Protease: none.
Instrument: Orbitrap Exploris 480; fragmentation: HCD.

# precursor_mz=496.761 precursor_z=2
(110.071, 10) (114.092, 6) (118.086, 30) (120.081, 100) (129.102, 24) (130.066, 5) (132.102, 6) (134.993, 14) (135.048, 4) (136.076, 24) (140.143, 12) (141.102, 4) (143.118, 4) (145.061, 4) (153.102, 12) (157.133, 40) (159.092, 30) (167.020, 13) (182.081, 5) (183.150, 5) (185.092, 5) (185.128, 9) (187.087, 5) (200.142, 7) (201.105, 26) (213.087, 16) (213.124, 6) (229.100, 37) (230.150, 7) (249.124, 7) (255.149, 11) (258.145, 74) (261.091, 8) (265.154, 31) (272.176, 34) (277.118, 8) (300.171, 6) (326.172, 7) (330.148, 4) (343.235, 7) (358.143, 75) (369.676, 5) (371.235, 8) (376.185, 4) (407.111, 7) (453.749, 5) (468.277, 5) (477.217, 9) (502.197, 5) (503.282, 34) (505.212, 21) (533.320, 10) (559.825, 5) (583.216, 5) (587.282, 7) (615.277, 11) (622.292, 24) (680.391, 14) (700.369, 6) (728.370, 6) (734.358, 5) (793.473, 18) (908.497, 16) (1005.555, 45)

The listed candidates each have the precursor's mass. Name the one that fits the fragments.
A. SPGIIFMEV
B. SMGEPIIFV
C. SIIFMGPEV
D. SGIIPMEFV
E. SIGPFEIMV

Chosen: D (SGIIPMEFV). Per candidate, the matched b and y ions number 3 for A, 5 for B, 1 for C, 8 for D and 3 for E.

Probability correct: 99%
Fragment matches: 118.086 y1, 265.154 y2, 622.292 y5, 145.061 b2, 258.145 b3, 371.235 b4, 468.277 b5, 728.370 b7, 376.185 y3-H2O, 230.150 a3, 343.235 a4, 700.369 a7, 358.143 internal PME, 505.212 internal PMEF, 120.081 Imm-F